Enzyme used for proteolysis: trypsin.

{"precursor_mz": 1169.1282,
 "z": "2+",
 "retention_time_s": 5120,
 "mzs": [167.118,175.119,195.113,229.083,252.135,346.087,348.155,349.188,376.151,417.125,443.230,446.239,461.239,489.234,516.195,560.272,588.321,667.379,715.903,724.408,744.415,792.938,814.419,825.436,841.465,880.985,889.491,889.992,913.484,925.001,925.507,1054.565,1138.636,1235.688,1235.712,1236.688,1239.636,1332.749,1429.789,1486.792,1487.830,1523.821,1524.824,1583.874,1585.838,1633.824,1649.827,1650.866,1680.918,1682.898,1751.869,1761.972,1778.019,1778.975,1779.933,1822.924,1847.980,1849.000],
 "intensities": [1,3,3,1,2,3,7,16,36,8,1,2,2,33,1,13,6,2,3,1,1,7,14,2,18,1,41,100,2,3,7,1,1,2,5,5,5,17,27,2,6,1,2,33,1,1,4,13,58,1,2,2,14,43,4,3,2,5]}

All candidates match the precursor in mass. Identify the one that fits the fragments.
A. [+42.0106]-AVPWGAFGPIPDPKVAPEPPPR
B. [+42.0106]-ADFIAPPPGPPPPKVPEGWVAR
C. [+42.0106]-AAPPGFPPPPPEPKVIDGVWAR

B = [+42.0106]-ADFIAPPPGPPPPKVPEGWVAR. How many b and y ions match? 1 for A, 19 for B and 2 for C.

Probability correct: 99%
Peak assignments: int PP-CO = 167.118, y1 = 175.119, int PP = 195.113, b2 = 229.083, int PPG = 252.135, a3 = 348.155, int PPPG = 349.188, b3 = 376.151, int PPPGP = 446.239, a4 = 461.239, b4 = 489.234, b5 = 560.272, y5 = 588.321, y7 = 814.419, y17-NH3++ = 880.985, y17++ = 889.491, y8 = 913.484, y18++ = 925.001, y10 = 1138.636, y11 = 1235.688, y12 = 1332.749, y13 = 1429.789, y14 = 1486.792, b15 = 1523.821, b15 13C = 1524.824, y15 = 1583.874, y16 = 1680.918, y18 = 1849.000
Likely also present: DDDAVATPEAIWDLTHNINVK (2+), giving b3 = 346.087, b4 = 417.125, b5 = 516.195, y6 = 724.408